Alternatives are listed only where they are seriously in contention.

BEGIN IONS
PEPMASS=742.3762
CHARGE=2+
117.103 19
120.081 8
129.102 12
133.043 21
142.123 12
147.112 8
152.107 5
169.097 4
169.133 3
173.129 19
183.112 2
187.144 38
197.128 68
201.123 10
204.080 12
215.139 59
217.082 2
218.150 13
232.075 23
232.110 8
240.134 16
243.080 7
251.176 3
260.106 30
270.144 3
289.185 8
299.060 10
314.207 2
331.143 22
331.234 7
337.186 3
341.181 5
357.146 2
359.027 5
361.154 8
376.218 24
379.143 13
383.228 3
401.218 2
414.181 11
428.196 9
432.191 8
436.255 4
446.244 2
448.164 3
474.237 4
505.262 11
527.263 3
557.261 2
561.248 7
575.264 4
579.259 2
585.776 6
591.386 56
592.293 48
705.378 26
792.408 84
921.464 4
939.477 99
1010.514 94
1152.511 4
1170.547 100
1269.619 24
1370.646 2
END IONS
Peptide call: LTVC[Carbamidomethyl]AFSISESAAK - very high
Modified residues: carbamidomethylation on C4 | Molecular formula: C64H106N16O22S | Monoisotopic mass: 1482.7388 Da | Precursor error: -0.7 ppm | Share of listed intensity explained: 80% | Backbone bonds with an ion: 12 of 13 | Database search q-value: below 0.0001 | Neutral mass: 1482.738 Da | Stretches of unproven order: L1-T2
Assigned peaks: 147.112 y1 | 218.150 y2 | 289.185 y3 | 376.218 y4 | 505.262 y5 | 592.293 y6 | 705.378 y7 | 792.408 y8 | 939.477 y9 | 1010.514 y10 | 1170.547 y11 | 585.776 y11^2 | 1269.619 y12 | 215.139 b2 | 314.207 b3 | 474.237 b4 | 129.102 y1-H2O | 201.123 y2-NH3 | 575.264 y6-NH3 | 921.464 y9-H2O | 197.128 b2-H2O | 527.263 b5-H2O | 187.144 a2 | 446.244 a4 | 204.080 internal C[Carbamidomethyl]A-CO | 217.082 internal SE | 232.075 internal C[Carbamidomethyl]A | 232.110 internal VC[Carbamidomethyl]-CO | 260.106 internal VC[Carbamidomethyl] | 331.143 internal VC[Carbamidomethyl]A | 361.154 internal TVC[Carbamidomethyl] | 379.143 internal C[Carbamidomethyl]AF | 432.191 internal TVC[Carbamidomethyl]A | 120.081 Imm-F | 133.043 Imm-C(cam)

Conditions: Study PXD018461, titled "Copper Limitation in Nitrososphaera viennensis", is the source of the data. The analysed material came from Nitrososphaera viennensis EN76. Recorded for this sample: strain: EN76; material: cells; treatment: copper limitation (TETA chelator); time: 13 days; extract: TRIzol protein extract. Digested with trypsin. The experiment used Q Exactive Plus as its mass spectrometer. The software merged each recognised isotope cluster into one peak at charge 1.